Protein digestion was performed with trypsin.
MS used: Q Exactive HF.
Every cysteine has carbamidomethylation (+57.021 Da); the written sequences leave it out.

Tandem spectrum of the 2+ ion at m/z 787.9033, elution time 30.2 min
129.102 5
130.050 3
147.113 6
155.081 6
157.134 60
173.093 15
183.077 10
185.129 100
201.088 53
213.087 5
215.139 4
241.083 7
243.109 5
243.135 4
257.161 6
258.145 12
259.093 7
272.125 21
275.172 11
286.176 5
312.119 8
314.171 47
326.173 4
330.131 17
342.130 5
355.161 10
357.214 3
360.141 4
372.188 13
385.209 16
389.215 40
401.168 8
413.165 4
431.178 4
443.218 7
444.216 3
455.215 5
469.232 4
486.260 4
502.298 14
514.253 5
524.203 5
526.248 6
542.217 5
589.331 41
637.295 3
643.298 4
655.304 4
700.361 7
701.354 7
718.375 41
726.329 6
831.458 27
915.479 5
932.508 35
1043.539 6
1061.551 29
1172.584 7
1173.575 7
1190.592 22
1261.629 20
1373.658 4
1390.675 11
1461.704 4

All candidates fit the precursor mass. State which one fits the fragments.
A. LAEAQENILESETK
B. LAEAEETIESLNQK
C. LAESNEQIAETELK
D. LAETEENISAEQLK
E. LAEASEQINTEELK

Which one? B, LAEAEETIESLNQK. Matches among the b and y ions: 8 for A, 18 for B, 6 for C, 6 for D and 8 for E.

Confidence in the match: secure
Annotated peaks: 129.102: y1-H2O+, 147.113: y1+, 157.134: a2+, 173.093: internal AE-CO, 183.077: internal AE-H2O, 185.129: b2+, 201.088: internal AE, 215.139: internal TI, 241.083: internal EE-H2O, 243.109: internal NQ, 243.135: internal IE, 257.161: y2-H2O+, 258.145: y2-NH3+, 259.093: internal EE, 272.125: internal AEA, 275.172: y2+, 286.176: a3+, 312.119: internal EAE-H2O, 314.171: b3+, 330.131: internal EAE, 342.130: internal EET-H2O, 357.214: a4+, 360.141: internal EET, 372.188: y3-NH3+, 385.209: b4+, 389.215: y3+, 401.168: internal AEAE, 431.178: internal AEET, 486.260: a5+, 502.298: y4+, 514.253: b5+, 589.331: y5+, 643.298: b6+, 700.361: y6-H2O+, 701.354: y6-NH3+, 718.375: y6+, 726.329: b7-H2O+, 831.458: y7+, 915.479: y8-NH3+, 932.508: y8+, 1043.539: y9-H2O+, 1061.551: y9+, 1172.584: y10-H2O+, 1173.575: y10-NH3+, 1190.592: y10+, 1261.629: y11+, 1373.658: y12-NH3+, 1390.675: y12+, 1461.704: y13+